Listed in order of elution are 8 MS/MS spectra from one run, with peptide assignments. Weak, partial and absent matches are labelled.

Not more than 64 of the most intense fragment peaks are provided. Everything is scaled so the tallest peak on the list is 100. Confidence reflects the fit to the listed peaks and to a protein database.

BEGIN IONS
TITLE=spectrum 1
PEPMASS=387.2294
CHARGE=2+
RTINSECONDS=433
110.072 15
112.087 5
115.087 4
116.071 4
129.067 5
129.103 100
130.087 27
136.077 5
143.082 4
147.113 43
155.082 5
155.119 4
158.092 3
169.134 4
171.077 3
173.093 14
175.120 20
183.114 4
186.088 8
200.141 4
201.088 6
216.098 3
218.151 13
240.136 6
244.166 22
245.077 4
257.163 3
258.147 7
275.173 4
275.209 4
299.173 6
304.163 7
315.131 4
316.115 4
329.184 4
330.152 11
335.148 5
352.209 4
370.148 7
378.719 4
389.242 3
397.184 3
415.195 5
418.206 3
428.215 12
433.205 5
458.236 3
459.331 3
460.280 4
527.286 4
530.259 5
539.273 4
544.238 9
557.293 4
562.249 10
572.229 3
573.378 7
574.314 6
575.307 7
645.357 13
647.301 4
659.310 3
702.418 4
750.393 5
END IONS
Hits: {"KANLEAK": "80%"}
Observed mass: 772.444 Da
Ion assignments: 147.113 (y1), 218.151 (y2), 460.280 (y4), 574.314 (y5), 645.357 (y6), 200.141 (b2), 129.103 (y1-H2O), 130.087 (y1-NH3), 329.184 (y3-H2O), 557.293 (y5-NH3), 183.114 (b2-NH3), 378.719 (prec-NH3 2+), 299.173 (internal ANL), 428.215 (internal ANLE)

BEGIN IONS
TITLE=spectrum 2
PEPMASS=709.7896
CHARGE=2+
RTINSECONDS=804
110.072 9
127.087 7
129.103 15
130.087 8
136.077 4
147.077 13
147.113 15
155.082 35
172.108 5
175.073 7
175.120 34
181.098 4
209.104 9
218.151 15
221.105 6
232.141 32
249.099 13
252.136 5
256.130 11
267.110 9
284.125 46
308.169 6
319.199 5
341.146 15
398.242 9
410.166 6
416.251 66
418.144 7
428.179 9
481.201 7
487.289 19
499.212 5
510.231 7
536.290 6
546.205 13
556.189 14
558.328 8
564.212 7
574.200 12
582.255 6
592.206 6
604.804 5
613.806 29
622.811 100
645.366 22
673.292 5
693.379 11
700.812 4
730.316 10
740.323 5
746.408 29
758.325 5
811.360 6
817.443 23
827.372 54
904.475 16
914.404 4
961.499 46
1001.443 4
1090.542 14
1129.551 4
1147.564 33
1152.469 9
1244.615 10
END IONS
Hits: {"ENSNM[Oxidation]PGYYDGR": "75%"}
Observed mass: 1417.565 Da
Ion assignments: 175.120 (y1), 232.141 (y2), 510.231 (y4), 673.292 (y5), 730.316 (y6), 827.372 (y7), 592.206 (b5), 574.200 (b5-H2O), 564.212 (a5), 136.077 (Imm-Y)

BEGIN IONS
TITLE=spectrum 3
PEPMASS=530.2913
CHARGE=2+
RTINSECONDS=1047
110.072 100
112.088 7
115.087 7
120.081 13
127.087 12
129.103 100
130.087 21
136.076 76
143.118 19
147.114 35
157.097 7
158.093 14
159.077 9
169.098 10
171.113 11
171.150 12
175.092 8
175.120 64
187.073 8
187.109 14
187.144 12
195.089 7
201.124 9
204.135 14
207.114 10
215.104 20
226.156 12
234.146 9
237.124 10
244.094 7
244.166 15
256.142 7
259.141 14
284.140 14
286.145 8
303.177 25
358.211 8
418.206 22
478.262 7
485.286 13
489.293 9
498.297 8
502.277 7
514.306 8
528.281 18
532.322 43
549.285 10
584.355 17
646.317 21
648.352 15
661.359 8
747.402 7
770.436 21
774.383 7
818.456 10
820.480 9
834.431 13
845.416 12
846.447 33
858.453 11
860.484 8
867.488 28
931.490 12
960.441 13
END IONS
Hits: {"KPWVAVGM[Oxidation]R": "85%"}
Monoisotopic mass: 1058.5695 Da | Precursor mass error: -1.4 ppm | Observed mass: 1058.568 Da
Ion assignments: 175.120 (y1), 549.285 (y5), 648.352 (y6), 834.431 (y7), 931.490 (y8), 226.156 (b2), 158.093 (y1-NH3), 485.286 (y5-CH4SO), 584.355 (y6-CH4SO), 770.436 (y7-CH4SO), 867.488 (y8-CH4SO), 498.297 (prec-CH4SO 2+), 112.088 (Imm-R-NH3)

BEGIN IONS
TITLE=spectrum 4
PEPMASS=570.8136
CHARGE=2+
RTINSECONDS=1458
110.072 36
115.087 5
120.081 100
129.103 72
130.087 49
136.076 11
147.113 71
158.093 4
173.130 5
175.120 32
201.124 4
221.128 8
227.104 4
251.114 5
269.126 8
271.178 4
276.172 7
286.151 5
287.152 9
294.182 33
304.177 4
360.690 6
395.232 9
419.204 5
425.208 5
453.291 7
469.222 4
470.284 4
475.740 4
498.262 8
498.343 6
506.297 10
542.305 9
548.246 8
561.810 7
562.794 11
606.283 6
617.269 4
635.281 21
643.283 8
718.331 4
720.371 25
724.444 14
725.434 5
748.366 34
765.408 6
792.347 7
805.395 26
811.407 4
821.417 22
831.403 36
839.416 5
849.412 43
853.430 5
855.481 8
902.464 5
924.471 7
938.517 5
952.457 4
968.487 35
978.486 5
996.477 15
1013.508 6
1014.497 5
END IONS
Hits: {"ERMPEPIIR": "90%"}
Monoisotopic mass: 1139.6121 Da | Precursor mass error: +0.5 ppm | Observed mass: 1139.613 Da
Ion assignments: 175.120 (y1), 498.343 (y4), 724.444 (y6), 855.481 (y7), 506.297 (y8 2+), 286.151 (b2), 643.283 (b5), 853.430 (b7), 158.093 (y1-NH3), 271.178 (y2-NH3), 269.126 (b2-NH3), 561.810 (prec-H2O 2+)

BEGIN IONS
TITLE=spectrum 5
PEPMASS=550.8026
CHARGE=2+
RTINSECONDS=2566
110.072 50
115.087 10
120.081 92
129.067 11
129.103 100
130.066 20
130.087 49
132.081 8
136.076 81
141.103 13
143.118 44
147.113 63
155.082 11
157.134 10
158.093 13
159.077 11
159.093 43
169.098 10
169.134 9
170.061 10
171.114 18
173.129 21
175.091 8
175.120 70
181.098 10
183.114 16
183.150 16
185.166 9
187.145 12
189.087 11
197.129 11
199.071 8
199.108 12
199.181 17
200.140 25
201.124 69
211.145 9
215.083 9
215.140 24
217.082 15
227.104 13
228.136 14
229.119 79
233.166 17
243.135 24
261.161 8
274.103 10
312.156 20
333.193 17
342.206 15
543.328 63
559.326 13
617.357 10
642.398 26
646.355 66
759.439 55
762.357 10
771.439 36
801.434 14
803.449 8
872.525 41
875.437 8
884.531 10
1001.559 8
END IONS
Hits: {"DTIEVPIASR": "90%"}
Monoisotopic mass: 1099.5873 Da | Precursor mass error: +3.0 ppm | Observed mass: 1099.591 Da
Ion assignments: 175.120 (y1), 333.193 (y3), 543.328 (y5), 642.398 (y6), 771.439 (y7), 884.531 (y8), 217.082 (b2), 158.093 (y1-NH3), 199.071 (b2-H2O), 312.156 (b3-H2O), 189.087 (a2)

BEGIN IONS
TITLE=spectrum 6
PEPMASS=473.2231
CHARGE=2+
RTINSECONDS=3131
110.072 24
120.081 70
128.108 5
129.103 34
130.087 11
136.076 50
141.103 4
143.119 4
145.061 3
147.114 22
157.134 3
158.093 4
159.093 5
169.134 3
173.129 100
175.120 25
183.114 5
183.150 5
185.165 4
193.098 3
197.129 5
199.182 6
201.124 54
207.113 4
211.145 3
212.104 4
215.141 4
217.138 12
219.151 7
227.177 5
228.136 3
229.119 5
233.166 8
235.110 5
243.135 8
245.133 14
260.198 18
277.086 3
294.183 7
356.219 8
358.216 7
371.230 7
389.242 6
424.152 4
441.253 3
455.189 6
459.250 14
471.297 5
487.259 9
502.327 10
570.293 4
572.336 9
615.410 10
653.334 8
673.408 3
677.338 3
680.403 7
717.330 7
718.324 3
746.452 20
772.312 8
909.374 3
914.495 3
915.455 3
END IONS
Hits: {"DLM[Oxidation]EFFK": "85%"}
Monoisotopic mass: 944.4314 Da | Precursor mass error: +0.3 ppm | Observed mass: 944.432 Da
Ion assignments: 147.114 (y1), 294.183 (y2), 441.253 (y3), 570.293 (y4), 717.330 (y5), 229.119 (b2), 129.103 (y1-H2O), 130.087 (y1-NH3), 653.334 (y5-CH4SO), 201.124 (a2), 424.152 (internal M[Oxidation]EF), 120.081 (Imm-F)

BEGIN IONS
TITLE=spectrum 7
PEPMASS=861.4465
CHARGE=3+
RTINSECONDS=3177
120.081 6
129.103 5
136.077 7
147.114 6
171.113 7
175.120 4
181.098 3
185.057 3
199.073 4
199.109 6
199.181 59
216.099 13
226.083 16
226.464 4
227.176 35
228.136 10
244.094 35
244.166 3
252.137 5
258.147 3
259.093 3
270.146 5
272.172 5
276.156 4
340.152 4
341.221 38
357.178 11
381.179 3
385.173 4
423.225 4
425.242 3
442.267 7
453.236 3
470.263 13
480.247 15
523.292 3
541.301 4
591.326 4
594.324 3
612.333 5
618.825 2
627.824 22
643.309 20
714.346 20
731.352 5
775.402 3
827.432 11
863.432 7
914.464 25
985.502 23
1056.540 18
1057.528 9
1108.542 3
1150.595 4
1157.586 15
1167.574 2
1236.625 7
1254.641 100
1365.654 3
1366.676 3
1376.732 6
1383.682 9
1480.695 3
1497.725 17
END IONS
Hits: not identified
Observed mass: 2581.318 Da

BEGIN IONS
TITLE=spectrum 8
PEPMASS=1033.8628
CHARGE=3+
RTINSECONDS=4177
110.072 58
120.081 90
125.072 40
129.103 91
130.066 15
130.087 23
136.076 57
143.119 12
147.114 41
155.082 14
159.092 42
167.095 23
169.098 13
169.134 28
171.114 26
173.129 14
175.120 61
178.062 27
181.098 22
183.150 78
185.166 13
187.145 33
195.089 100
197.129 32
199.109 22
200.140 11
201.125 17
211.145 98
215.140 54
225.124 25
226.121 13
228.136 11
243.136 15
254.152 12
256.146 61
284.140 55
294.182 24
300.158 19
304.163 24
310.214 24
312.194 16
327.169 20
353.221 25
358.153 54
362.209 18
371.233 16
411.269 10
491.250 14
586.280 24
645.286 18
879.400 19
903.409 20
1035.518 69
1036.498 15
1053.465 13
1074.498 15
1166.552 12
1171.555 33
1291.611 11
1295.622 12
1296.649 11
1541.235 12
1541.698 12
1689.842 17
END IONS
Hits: no confident match
Observed mass: 3098.567 Da

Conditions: Proteins were proteolysed with trypsin. Dissociation method: HCD.